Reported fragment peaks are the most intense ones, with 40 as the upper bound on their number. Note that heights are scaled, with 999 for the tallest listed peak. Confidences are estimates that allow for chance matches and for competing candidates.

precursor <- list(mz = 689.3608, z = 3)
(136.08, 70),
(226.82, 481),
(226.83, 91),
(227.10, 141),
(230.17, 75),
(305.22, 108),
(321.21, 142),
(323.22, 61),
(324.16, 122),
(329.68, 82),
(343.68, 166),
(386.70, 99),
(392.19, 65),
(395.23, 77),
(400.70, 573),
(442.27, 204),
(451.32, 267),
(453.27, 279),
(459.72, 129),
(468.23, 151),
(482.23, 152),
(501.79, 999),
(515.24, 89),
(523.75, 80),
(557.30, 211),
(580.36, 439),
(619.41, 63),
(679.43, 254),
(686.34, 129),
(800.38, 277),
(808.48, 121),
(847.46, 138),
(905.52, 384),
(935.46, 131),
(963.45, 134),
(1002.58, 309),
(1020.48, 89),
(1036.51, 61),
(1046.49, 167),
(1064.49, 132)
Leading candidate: [TMTpro]-HDENYTPPEVEK[TMTpro] [0.99]
Modified residues: a TMTpro tag on the N-terminus and a TMTpro tag on K12
Chemical formula: C79[13C]14H142N18[15N]4O30
Precursor mass error: -0.4 ppm
Matched intensity: 77%
Cleavages seen: 11 of 11
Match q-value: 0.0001
Measured neutral mass: 2065.061 Da
Order not shown by the fragments: none
Peaks accounted for: 451.32 (y1); 580.36 (y2); 679.43 (y3); 808.48 (y4); 905.52 (y5); 453.27 (y5²⁺); 1002.58 (y6); 501.79 (y6²⁺); 442.27 (b1); 557.30 (b2); 686.34 (b3); 343.68 (b3²⁺); 800.38 (b4); 400.70 (b4²⁺); 963.45 (b5); 482.23 (b5²⁺); 1064.49 (b6); 392.19 (b4-NH3²⁺); 1046.49 (b6-H2O); 523.75 (b6-H2O²⁺); 935.46 (a5); 1036.51 (a6); 227.10 (int(PE)); 324.16 (int(PPE)); 136.08 (imm. Y); 305.22 (intact tag)

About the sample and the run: Protease: trypsin. The spectra were recorded on Orbitrap Fusion Lumos.